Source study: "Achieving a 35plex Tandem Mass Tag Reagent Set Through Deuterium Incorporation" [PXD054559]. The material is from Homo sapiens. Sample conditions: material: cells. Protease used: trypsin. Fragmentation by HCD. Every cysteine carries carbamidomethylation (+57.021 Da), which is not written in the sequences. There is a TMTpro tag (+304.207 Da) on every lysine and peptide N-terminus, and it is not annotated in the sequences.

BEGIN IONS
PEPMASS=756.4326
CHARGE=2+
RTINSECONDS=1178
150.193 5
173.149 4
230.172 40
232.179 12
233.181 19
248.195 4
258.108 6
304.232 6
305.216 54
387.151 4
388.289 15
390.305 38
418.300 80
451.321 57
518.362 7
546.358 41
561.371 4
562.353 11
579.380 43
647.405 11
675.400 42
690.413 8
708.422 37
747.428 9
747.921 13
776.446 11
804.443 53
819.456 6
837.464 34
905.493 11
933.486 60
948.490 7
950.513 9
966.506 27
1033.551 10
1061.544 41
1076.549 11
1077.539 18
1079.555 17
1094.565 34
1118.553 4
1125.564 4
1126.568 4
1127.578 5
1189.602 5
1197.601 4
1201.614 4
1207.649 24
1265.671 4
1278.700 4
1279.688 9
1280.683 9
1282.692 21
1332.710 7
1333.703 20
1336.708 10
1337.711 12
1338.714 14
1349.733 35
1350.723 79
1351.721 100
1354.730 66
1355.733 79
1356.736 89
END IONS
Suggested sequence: LQEEEQK, probability 99%
Chemical formula: C53[13C]14H112N12[15N]4O22
Backbone bonds with an ion: 6 of 6
Precursor neutral mass: 1510.851 Da
Annotation:
m/z 258.11: internal-QE
m/z 305.22: cleaved tag
m/z 387.15: internal-QEE
m/z 390.31: a1
m/z 418.30: b1
m/z 451.32: y1
m/z 518.36: a2
m/z 546.36: b2
m/z 561.37: y2-H2O
m/z 562.35: y2-NH3
m/z 579.38: y2
m/z 647.41: a3
m/z 675.40: b3
m/z 690.41: y3-H2O
m/z 708.42: y3
m/z 747.43: prec-H2O++
m/z 747.92: prec-NH3++
m/z 776.45: a4
m/z 804.44: b4
m/z 819.46: y4-H2O
m/z 837.46: y4
m/z 905.49: a5
m/z 933.49: b5
m/z 948.49: y5-H2O
m/z 966.51: y5
m/z 1033.55: a6
m/z 1061.54: b6
m/z 1076.55: y6-H2O
m/z 1077.54: y6-NH3
m/z 1094.57: y6